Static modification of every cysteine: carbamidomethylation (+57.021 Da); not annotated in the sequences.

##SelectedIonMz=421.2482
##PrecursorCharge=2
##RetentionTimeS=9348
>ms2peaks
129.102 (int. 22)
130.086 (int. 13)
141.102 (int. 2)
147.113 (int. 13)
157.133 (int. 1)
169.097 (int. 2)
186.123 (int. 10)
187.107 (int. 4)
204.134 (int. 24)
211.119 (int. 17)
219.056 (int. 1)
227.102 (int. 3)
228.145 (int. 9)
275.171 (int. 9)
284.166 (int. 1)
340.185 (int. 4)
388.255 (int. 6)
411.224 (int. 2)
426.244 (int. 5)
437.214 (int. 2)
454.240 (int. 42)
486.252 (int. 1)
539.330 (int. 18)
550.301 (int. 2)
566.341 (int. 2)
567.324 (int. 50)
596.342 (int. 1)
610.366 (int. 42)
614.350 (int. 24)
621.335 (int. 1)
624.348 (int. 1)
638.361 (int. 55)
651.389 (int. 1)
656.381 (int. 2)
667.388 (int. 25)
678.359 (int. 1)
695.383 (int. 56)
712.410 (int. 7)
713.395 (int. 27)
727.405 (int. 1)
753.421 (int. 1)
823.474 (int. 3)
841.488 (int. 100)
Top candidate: ARPELAGK
Estimated confidence: 0.99
Mass error: +0.1 ppm
Share of listed intensity explained: 92%
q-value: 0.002
Fragment assignments: 841.488 parent; 695.383 b7; 638.361 b6; 567.324 b5; 610.366 a6; 454.240 b4; 667.388 a7; 204.134 y2; 614.350 y6; 129.102 y1-H2O; 539.330 a5; 211.119 b2-NH3; 130.086 y1-NH3; 147.113 y1; 186.123 y2-H2O; 228.145 b2; 275.171 y3; 388.255 y4; 426.244 a4; 340.185 internal PEL; 187.107 y2-NH3; 227.102 internal PE; 411.224 internal PELA; 550.301 b5-NH3; 437.214 b4-NH3; 621.335 b6-NH3; 284.166 b5 2+; 753.421 y7-NH3; 596.342 y6-H2O; 678.359 b7-NH3

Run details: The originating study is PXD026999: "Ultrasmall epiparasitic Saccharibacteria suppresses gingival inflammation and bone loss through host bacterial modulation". The biological material was derived from Schaalia odontolytica. Cells grown 24 h in BHI; SDS boiling, freeze-thaw and washes to purify cell walls; mutanolysin release of cell wall proteins; FASP trypsin digestion; C18 cleanup; nanoLC-MS/MS on Orbitrap Fusion. The sample: material: cell wall; medium: brain heart infusion (BHI) broth; time: 24 h growth; extract: mutanolysin-released cell wall proteins. For digestion, trypsin was used. Analysis was carried out on Orbitrap Fusion.